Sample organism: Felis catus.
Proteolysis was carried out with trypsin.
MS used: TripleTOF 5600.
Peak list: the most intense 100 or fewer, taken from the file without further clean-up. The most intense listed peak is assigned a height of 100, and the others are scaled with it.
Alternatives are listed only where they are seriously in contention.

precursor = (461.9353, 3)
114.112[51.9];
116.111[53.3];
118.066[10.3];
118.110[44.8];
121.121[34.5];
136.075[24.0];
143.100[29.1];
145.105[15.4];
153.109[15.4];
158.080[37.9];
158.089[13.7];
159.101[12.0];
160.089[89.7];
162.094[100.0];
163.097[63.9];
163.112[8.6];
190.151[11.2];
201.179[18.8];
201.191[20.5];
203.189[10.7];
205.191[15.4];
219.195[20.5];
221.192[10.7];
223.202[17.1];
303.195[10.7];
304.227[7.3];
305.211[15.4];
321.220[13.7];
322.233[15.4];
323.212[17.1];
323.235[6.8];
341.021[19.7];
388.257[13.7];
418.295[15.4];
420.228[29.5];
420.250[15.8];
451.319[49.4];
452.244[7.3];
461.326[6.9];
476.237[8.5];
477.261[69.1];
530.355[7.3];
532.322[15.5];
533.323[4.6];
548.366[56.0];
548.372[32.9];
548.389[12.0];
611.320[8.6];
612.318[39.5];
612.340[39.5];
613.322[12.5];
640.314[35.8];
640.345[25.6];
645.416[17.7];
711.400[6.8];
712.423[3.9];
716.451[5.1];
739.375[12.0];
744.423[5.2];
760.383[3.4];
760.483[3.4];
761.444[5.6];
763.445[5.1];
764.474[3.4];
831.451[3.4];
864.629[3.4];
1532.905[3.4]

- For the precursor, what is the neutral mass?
  Using (m/z − 1.00728) × 3, the mass is 1382.784 Da.

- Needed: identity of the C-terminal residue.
  Lysine, K.

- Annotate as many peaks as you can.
  451.32 y1 | 548.37 y2 | 645.42 y3 | 323.21 y3^2+ | 477.26 b2 | 640.31 b3 | 739.38 b4 | 530.36 y2-18 | 612.34 a3 | 136.08 imm. Y | 305.21 intact tag | 114.11 tag reporter | 116.11 tag reporter | 118.11 tag reporter | 121.12 tag reporter

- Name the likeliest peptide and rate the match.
  (+304.21)-DGYVPPK(+304.21)
Assignment confidence: 95%
Other candidates: none close